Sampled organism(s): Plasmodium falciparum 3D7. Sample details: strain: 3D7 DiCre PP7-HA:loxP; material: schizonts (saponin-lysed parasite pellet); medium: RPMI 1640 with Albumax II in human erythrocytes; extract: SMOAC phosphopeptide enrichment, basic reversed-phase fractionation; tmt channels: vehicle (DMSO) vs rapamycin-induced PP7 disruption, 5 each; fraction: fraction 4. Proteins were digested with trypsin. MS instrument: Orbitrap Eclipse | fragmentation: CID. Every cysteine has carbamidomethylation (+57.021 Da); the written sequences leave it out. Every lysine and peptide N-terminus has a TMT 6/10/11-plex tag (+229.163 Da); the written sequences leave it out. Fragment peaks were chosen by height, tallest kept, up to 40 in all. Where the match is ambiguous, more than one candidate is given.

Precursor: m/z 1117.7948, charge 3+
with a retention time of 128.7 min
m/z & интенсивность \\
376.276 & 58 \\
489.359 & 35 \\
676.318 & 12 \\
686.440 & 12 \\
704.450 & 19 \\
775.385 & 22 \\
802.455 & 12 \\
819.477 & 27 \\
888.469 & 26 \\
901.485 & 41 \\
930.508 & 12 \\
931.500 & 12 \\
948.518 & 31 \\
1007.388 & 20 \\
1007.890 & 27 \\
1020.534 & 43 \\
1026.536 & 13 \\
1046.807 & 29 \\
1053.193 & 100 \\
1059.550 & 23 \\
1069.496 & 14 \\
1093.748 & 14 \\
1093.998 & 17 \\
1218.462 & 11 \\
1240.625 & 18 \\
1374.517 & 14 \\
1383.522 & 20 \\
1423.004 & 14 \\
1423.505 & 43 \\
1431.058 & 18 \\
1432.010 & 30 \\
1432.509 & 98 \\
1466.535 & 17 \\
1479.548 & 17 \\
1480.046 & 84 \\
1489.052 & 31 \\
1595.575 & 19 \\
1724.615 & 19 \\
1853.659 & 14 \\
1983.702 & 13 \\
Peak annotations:
m/z 376.276: y1+
m/z 489.359: y2+
m/z 676.318: b4+
m/z 686.440: y4-H2O+
m/z 704.450: y4+
m/z 775.385: b5+
m/z 802.455: y5-NH3+
m/z 819.477: y5+
m/z 888.469: b6+
m/z 930.508: y6-H2O+
m/z 931.500: y6-NH3+
m/z 948.518: y6+
m/z 1059.550: y7-H2O+
m/z 1240.625: y8+
m/z 1466.535: b10+
m/z 1595.575: b11+
m/z 1724.615: b12+
m/z 1853.659: b13+
Ranking:
1. EGMEVLS(ph)S(ph)DEEEEEEYEEDNTLK [confident]
PTMs: phosphorylation on S7 and phosphorylation on S8 | Precursor mass error: +0.7 ppm | Explained intensity: 35% | From protein: Acidic leucine-rich nuclear phosphoprotein 32-related protein (PF14_0257, Q8ILI6) | Organism: Plasmodium falciparum | Measured neutral mass: 3350.363 Da | Stretches of unproven order: E1-E4, S7-E10, Y16-E17, N20-T21